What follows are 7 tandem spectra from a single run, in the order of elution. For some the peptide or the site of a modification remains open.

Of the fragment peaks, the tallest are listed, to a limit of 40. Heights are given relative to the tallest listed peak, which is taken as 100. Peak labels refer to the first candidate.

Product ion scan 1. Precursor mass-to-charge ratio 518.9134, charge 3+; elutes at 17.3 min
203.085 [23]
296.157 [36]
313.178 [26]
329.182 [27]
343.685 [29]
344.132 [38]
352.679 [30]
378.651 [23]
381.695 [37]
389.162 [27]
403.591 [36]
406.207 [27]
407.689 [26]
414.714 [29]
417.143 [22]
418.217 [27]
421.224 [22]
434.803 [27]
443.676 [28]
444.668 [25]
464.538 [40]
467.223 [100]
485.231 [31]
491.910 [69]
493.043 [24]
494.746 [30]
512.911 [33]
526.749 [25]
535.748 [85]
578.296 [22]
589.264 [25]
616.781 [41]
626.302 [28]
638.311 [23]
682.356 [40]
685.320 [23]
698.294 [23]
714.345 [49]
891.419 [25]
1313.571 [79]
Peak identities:
682.356,y5
535.748,y9^2
1313.571,y12
485.231,b5
526.749,y9-H2O^2
296.157,b3-NH3
467.223,b5-H2O
512.911,p-H2O^3
417.143,int GDPM(ox)
Peptide: QLAGDPM(ox)SGDTYRK
Assignment confidence: tentative
Close rivals: none close

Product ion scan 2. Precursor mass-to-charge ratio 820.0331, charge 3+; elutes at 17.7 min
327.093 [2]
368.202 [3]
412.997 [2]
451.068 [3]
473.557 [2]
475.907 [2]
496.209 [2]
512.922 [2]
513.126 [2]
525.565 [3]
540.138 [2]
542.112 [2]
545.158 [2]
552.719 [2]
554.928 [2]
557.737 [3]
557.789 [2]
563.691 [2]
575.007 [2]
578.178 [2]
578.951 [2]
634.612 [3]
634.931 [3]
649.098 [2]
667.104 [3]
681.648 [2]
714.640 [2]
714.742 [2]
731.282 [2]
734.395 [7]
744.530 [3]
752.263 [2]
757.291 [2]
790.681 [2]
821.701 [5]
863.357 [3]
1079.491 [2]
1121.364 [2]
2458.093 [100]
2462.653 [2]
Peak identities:
734.395,y6
557.789,y9^2
1079.491,y18^2
557.737,b11^2
2458.093,p
Peptide: ASAADTHDHAHDDDHKPPFFAR
Assignment confidence: tentative
Close rivals: none close

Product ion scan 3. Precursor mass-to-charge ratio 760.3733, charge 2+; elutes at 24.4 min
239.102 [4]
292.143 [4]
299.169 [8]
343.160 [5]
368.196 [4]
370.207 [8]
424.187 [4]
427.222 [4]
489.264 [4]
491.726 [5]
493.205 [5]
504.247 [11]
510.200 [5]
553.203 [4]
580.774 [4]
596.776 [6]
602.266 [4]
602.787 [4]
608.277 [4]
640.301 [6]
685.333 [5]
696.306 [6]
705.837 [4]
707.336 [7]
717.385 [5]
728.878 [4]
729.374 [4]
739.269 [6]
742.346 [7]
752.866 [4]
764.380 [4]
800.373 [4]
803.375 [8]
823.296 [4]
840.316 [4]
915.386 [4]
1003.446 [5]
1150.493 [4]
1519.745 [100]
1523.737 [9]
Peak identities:
489.264,y5
717.385,y7
504.247,b4
803.375,b7
580.774,b10^2
1519.745,p
Peptide: M(ox)KDLNANDLEAAAK
Assignment confidence: tentative
Close rivals: M(ox)KDLNANDIEAAAK [tentative]

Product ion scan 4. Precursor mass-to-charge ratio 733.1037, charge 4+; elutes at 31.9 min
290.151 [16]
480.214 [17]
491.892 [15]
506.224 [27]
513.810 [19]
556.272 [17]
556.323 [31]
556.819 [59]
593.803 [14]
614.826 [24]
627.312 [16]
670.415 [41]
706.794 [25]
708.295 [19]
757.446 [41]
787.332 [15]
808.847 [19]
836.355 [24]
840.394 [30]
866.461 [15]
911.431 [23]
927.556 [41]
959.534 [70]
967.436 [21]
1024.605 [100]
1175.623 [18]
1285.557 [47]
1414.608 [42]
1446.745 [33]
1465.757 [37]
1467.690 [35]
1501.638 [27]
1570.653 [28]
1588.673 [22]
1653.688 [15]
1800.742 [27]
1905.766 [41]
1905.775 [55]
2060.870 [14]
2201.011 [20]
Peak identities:
670.415,y6
757.446,y7
927.556,y9
1024.605,y10
556.323,y11^2
1285.557,b14
1414.608,b15
1501.638,b16
1588.673,b17
1905.775,b20
1570.653,b17-H2O
836.355,b18-H2O^2
1800.742,b19-H2O
Peptide: SDPAHSAHEGPAGAESSTESPGLSPVLDVK
Assignment confidence: good
Close rivals: none close

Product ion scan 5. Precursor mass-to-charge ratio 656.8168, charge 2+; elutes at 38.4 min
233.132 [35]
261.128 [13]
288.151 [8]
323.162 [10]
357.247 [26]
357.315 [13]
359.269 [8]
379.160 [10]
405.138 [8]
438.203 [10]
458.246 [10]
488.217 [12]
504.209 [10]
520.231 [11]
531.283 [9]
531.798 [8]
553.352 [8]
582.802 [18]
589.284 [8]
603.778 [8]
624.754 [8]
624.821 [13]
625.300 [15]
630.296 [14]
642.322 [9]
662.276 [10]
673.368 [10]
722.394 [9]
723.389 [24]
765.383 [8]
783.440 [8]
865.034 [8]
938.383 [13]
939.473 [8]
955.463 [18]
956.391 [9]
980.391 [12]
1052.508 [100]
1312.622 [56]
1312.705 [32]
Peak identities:
357.247,y3
722.394,y6
1052.508,y10
261.128,b2
504.209,b5
956.391,b9
938.383,b9-H2O
233.132,a2
624.821,p-CH4SO^2
1312.622,p
Peptide: M(ox)IGGESSFMPLK
Assignment confidence: good
Close rivals: none close

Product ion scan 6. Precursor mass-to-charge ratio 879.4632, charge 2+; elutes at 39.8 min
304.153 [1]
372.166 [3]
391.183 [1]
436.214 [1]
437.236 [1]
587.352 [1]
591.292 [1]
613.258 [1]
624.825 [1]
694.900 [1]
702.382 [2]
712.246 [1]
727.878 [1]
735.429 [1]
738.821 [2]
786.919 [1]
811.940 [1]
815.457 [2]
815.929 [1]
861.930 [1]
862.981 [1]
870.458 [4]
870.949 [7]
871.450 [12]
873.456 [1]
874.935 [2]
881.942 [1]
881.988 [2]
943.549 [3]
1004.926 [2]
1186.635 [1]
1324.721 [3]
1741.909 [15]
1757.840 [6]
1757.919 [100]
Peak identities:
587.352,y5
702.382,y6
815.457,y7
943.549,y8
1186.635,y10
786.919,y13^2
372.166,b3
727.878,b13^2
870.458,p-H2O^2
870.949,p-NH3^2
1757.919,p
871.450,p-NH3^2+i
Peptide: QGWLSQDKLDAIVER
Assignment confidence: good
Close rivals: none close

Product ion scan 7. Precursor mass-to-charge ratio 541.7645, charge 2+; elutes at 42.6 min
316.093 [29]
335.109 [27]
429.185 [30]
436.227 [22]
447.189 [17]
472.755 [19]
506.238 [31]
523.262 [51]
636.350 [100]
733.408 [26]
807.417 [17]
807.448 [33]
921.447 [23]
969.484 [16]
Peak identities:
636.350,y5
447.189,b4
316.093,b3-H2O
429.185,b4-H2O
Peptide: ADM(ox)LDAFRK
Assignment confidence: tentative
Close rivals: none close

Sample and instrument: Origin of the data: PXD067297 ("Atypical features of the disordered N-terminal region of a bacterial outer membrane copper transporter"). The origin of the sample is Caulobacter vibrioides NA1000. The sample: strain: NA1000; medium: PYE. The proteins had been digested by trypsin. The data come from timsTOF Pro.